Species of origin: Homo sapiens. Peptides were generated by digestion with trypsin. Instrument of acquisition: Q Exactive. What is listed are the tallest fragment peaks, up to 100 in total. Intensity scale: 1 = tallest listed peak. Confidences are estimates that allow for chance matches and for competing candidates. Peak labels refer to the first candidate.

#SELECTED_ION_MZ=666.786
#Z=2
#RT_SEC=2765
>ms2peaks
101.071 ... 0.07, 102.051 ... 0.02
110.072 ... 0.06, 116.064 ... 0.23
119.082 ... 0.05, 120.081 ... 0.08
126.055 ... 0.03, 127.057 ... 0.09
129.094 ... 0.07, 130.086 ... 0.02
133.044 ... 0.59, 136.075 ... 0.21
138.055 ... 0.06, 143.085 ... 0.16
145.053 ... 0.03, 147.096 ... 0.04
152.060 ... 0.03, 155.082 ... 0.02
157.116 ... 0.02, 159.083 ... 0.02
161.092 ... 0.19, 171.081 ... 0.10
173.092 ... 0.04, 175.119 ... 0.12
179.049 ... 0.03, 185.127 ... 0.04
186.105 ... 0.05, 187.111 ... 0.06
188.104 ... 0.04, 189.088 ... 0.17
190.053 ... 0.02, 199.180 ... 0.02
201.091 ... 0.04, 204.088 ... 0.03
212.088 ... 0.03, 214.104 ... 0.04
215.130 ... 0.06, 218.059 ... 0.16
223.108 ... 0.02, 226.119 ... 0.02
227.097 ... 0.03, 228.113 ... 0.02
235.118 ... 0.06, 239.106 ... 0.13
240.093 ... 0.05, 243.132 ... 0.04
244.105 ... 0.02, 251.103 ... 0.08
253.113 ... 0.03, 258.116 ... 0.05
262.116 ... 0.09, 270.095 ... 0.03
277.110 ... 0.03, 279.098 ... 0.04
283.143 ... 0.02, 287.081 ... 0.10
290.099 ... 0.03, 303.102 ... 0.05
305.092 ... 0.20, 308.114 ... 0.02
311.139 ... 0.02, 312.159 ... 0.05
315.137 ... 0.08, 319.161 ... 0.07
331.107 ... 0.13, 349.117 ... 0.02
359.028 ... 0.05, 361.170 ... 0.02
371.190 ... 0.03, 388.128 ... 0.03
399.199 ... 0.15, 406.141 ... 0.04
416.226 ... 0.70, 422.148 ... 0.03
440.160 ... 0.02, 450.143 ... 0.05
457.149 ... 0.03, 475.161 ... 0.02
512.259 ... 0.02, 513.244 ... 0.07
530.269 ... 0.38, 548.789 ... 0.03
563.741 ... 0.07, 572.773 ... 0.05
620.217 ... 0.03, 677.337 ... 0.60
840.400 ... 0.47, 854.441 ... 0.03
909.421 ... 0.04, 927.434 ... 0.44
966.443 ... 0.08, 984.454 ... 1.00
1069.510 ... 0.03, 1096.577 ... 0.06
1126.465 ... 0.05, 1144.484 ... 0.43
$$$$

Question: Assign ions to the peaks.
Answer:
F immonium: 120.081
C(cam) immonium: 133.044
Y immonium: 136.075
internal PG: 155.082
a2: 161.092
y1: 175.119
b2: 189.088
internal C[+57.0215]G: 218.059
internal SY-CO: 223.108
internal SY: 251.103
internal YF-CO: 283.143
internal C[+57.0215]GS-H2O: 287.081
internal C[+57.0215]GS: 305.092
internal YF: 311.139
b3-H2O: 331.107
b3: 349.117
b4-H2O: 388.128
y4-NH3: 399.199
b4: 406.141
y4: 416.226
b5-H2O: 475.161
y5-H2O: 512.259
y5-NH3: 513.244
y5: 530.269
y10-H2O²⁺: 563.741
y6: 677.337
y7: 840.400
y8-H2O: 909.421
y8: 927.434
y9-H2O: 966.443
y9: 984.454
y10-H2O: 1126.465
y10: 1144.484

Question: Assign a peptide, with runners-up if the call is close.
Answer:
1. STC[+57.0215]GSYFNPGSR	0.99

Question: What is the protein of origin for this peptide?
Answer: Pancreatic alpha-amylase (AMY2A, P04746), residues 128 to 139 (other genes whose proteins hold it: 2).